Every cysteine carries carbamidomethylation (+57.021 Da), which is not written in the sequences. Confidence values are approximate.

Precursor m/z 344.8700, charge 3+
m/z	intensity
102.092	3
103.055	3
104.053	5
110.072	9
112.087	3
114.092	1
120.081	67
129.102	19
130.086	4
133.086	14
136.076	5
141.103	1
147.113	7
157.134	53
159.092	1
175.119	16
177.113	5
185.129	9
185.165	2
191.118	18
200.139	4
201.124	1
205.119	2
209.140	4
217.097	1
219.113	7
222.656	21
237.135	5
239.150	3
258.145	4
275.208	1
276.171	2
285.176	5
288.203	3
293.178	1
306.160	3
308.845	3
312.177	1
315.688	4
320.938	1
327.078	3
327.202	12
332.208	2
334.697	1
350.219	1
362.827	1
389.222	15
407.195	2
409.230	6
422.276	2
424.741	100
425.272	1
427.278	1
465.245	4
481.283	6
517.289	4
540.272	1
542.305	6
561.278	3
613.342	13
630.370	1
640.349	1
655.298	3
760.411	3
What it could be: {"AIAFADRLR": "confident, 99%"}
Mods: none; Formula: C46H77N15O12; Calculated mass: 1031.5876 Da; Bonds covered: 7 of 8; Species: Homo sapiens
Matched peaks:
mz,ion
112.087,imm R-NH3
120.081,imm F
157.134,a2
175.119,y1
185.129,b2
191.118,int AF-CO
219.113,int AF
222.656,y3 2+
288.203,y2
315.688,y5 2+
389.222,y6 2+
424.741,y7 2+
427.278,y3-NH3
481.283,y8 2+
542.305,y4-NH3
613.342,y5-NH3
630.370,y5
760.411,y6-NH3

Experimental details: The sample was prepared from Homo sapiens. The sample: strain: K562; material: cytoplasmic fraction; extract: total protein; method: nanoLC-MS/MS Q Exactive Plus, data-dependent. The proteins underwent trypsin digestion. Fragment ions were generated by HCD.